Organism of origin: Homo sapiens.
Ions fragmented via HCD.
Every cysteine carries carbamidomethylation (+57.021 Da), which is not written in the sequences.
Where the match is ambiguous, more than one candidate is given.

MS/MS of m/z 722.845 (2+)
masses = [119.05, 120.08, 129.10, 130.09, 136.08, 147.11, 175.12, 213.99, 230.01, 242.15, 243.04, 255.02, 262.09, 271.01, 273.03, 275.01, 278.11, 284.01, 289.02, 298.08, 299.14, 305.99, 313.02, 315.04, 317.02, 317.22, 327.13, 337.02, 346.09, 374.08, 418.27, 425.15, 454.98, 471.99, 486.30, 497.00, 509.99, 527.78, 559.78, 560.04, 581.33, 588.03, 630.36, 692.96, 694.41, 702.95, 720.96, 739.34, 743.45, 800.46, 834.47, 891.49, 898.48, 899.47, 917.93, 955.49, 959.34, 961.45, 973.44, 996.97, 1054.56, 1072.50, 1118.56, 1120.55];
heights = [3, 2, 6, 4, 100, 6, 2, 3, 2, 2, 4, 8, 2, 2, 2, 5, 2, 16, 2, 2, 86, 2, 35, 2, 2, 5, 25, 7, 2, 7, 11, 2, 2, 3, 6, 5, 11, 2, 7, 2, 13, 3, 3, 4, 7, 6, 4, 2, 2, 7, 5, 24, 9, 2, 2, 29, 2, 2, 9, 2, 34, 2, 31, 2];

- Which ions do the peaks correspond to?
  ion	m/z
y1+	147.11
y3+	317.22
y4+	418.27
y5+	581.33
y6+	694.41
y8+	898.48
y9+	955.49
y10+	1118.56
y10++	559.78
b2+	327.13
y1-H2O+	129.10
y1-NH3+	130.09
y8-CH4SO+	834.47
y9-CH4SO+	891.49
y10-CH4SO+	1054.56
y10-CH4SO++	527.78
a2+	299.14
internal GGM(+15.99)	262.09
internal YGG	278.11
internal YGGM(+15.99)	425.15
Imm-Y	136.08

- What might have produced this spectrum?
  1. YYYGGM(+15.99)IYTGLK, probability 0.99

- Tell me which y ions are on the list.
  y1, y3, y4, y5, y6, y8, y9 and y10.